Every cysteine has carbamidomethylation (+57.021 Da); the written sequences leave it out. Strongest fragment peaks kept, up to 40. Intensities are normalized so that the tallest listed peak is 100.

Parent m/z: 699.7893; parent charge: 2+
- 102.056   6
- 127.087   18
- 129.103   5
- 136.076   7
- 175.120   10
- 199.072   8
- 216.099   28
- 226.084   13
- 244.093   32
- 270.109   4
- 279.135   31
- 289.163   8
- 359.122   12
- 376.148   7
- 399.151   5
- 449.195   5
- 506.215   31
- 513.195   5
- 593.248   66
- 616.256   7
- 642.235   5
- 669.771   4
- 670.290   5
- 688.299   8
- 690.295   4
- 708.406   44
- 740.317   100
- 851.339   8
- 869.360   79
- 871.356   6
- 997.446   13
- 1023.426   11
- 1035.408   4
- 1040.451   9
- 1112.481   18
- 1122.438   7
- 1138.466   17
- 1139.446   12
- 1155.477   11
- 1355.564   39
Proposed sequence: NEDK(carb)EFSGCNR
Confidence: 90%
Mass error: +0.8 ppm
Explained intensity: 60%
Cleavages seen: 9 of 10
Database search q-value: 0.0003
Order not fixed by the main ion series: N1-E2
What each peak is: 740.317 = y6+ | 869.360 = y7+ | 593.248 = y5+ | 244.093 = b2+ | 506.215 = y4+ | 216.099 = a2+ | 1138.466 = y9-NH3+ | 226.084 = b2-H2O+ | 359.122 = b3+ | 1023.426 = y8-NH3+ | 175.120 = y1+ | 289.163 = y2+ | 102.056 = imm. E | 513.195 = b4-NH3+ | 642.235 = b5-NH3+ | 449.195 = y3+

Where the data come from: Organism: Enterobacter cloacae. The protein sample was treated with trypsin for digestion. MS used: Q Exactive Plus. The software merged each recognised isotope cluster into one peak at charge 1.